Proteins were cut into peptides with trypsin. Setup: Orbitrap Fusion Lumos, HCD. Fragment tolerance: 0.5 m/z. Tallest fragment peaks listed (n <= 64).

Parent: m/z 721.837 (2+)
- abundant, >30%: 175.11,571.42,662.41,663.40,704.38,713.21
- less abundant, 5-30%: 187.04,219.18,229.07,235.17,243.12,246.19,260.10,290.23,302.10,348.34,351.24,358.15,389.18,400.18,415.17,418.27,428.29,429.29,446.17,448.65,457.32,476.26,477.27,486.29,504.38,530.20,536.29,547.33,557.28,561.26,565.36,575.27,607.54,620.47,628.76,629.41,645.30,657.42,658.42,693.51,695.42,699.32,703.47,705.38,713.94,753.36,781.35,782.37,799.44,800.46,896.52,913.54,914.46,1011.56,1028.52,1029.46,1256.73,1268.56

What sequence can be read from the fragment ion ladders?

The precursor m/z of 721.837 at charge 2+ translates to a neutral mass of 1441.659 Da.

y-ion ladder, read starting at the C-terminus, from H2O plus a proton (19.018):
y1 175.11: +156.09 = R
y2 290.23: +115.12 = D
y3 418.27: +128.04 = K/Q
y4 565.36: +147.09 = F
y5 662.41: +97.05 = P
y6 799.44: +137.03 = H
y7 913.54: +114.10 = N
y8 1028.52: +114.98 = D
y10 1256.73: +228.21 = a gap that fits D + L/I, or E + V, or M + P, or N + N (order open)
From the last y ion to the intact peptide (MH+): 185.94 = a gap that fits W, or A + D, or E + G, or S + V (order open)

b series from the N-terminal end, starting value H+ (1.007):
b 187.04: +186.03 = a gap that fits W, or A + D, or E + G, or S + V (order open)
b 302.10: +115.06 = D
b 415.17: +113.07 = L/I
b 530.20: +115.03 = D
b 781.35: +251.15 = a gap that fits H + N (order open)
b 1268.56: +487.21 = a gap that this step does not resolve
How far from the last b ion to MH+ minus water? 156.10 = R

Reading, N- to C-terminus: {186.03}DLDNHPF(K/Q)DR (unresolved stretches are given as masses). Any L could be I.

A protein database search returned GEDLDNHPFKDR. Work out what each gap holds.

The gap of 186.03 is GE, calculated 186.064.
The whole peptide comes to 1441.659 Da, against 1441.659 measured.

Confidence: 99%
Peaks accounted for: 662.41 [y(5)], 713.21 [prec-18(2+)], 175.11 [y(1)], 571.42 [y(9)(2+)], 663.40 [y(5) isotope], 457.32 [y(7)(2+)], 1028.52 [y(8)], 302.10 [b(3)], 781.35 [b(7)], 913.54 [y(7)], 753.36 [a(7)], 799.44 [y(6)], 628.76 [y(10)(2+)], 645.30 [y(5)-17], 290.23 [y(2)], 782.37 [b(7) isotope], 1268.56 [b(11)], 418.27 [y(3)], 187.04 [b(2)], 530.20 [b(5)], 1011.56 [y(8)-17], 1029.46 [y(8) isotope], 800.46 [y(6) isotope], 547.33 [y(4)-18], 565.36 [y(4)], 415.17 [b(4)], 896.52 [y(7)-17], 693.51 [y(11)(2+)], 914.46 [y(7) isotope], 1256.73 [y(10)]